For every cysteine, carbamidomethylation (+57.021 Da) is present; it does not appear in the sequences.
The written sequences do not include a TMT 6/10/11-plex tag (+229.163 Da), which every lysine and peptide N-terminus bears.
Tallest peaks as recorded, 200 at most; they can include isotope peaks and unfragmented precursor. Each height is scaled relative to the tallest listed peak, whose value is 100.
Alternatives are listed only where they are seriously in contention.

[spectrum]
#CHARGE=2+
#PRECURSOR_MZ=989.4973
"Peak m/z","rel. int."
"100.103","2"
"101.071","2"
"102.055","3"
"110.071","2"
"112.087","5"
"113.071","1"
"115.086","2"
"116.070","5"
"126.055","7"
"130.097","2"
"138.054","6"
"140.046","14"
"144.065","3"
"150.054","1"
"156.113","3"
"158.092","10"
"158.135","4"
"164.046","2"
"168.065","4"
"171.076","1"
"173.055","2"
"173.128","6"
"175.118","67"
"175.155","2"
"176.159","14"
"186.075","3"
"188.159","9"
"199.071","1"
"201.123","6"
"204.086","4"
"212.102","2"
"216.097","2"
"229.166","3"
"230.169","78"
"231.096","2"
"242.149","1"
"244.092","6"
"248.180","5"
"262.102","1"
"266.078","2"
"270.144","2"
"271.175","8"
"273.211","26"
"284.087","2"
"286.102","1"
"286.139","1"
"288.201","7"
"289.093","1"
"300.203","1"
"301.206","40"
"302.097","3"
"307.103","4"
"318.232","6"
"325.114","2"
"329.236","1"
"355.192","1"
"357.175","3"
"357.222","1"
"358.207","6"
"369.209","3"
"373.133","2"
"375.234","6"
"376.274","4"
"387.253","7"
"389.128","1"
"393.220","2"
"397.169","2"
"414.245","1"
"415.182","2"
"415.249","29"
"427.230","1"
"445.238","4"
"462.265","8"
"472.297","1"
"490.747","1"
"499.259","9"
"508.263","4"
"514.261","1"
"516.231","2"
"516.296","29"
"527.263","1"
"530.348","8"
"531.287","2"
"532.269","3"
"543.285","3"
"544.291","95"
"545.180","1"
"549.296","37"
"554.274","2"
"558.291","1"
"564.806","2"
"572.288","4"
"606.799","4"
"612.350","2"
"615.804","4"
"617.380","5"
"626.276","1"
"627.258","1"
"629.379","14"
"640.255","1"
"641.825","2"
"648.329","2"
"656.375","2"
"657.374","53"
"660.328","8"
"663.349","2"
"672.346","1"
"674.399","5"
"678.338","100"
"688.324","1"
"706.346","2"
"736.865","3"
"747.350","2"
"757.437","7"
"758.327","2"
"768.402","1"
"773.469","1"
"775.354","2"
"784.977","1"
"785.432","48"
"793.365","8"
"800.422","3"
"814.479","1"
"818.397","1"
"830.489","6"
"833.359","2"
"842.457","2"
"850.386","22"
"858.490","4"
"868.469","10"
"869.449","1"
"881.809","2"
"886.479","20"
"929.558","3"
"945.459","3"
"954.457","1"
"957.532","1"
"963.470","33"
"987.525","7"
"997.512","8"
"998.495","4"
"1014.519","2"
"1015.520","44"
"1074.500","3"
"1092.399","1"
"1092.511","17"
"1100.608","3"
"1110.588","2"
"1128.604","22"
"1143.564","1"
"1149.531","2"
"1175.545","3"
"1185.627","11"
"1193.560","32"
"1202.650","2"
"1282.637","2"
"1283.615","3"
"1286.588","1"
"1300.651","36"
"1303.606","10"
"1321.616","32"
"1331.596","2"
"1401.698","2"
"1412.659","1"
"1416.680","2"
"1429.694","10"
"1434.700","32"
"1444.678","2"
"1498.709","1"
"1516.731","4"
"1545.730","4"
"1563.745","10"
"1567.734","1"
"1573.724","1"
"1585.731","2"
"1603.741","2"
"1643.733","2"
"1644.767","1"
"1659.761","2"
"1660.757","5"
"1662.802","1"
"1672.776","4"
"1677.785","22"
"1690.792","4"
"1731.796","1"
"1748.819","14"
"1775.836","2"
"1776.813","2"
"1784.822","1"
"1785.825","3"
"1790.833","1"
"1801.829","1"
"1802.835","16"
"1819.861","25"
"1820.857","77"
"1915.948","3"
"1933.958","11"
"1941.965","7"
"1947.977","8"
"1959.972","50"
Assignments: 101.07 imm(Q); 102.06 imm(E); 112.09 imm(R-17); 158.09 y1-17; 173.06 internal GD; 173.13 internal SI-28; 175.12 y1; 201.12 internal SI; 216.10 internal NE-28; 230.17 tag ion; 231.10 internal TE; 242.15 internal IQ; 244.09 internal NE; 262.10 internal SSS; 271.18 y2-17; 273.21 a1; 284.09 internal GDE-18; 286.14 internal LGD; 288.20 y2; 301.21 b1; 302.10 internal GDE; 357.18 internal NEI; 357.22 y3-18; 358.21 y3-17; 375.23 y3; 387.25 a2; 389.13 internal GDES; 415.18 internal ELGD; 415.25 b2; 445.24 y4-17; 462.27 y4; 516.30 a3; 527.26 b3-17; 531.29 y5-18; 532.27 y5-17; 544.29 b3; 549.30 y5; 629.38 a4; 657.37 b4; 660.33 y6-18; 678.34 y6; 757.44 a5; 768.40 b5-17; 775.35 y7-18; 785.43 b5; 793.37 y7; 833.36 y8-17; 850.39 y8; 858.49 a6; 868.47 b6-18; 869.45 b6-17; 886.48 b6; 945.46 y9-18; 963.47 y9; 987.53 a7; 997.51 b7-18; 998.50 b7-17; 1015.52 b7; 1074.50 y10-18; 1092.51 y10; 1100.61 a8; 1110.59 b8-18; 1128.60 b8; 1175.55 y11-18; 1185.63 b9; 1193.56 y11; 1282.64 b10-18; 1283.62 b10-17; 1300.65 b10; 1303.61 y12-18; 1321.62 y12; 1401.70 a11; 1412.66 b11-17; 1416.68 y13-18; 1429.69 b11; 1434.70 y13; 1498.71 b12-18; 1516.73 b12; 1545.73 y14-18; 1563.75 y14; 1659.76 y15-18; 1660.76 y15-17; 1662.80 a14; 1672.78 b14-18; 1677.79 y15; 1690.79 b14
Proposed sequence: ANEIQTELGDESSSIR
Confidence: high, 99%
Other possibilities: none in contention
PTMs: only the fixed ones
Formula: C78[13C]4H137N22[15N]O33
Calculated mass: 1976.9854 Da
Error: -2.7 ppm
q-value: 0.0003
Species: Nematostella vectensis
Observed mass: 1976.980 Da

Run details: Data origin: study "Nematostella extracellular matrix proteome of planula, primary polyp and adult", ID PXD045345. The origin of the sample is Nematostella vectensis. Sample details: material: decellularized mesoglea (extracellular matrix). Digestion protease: trypsin. Spectrometer: Q Exactive.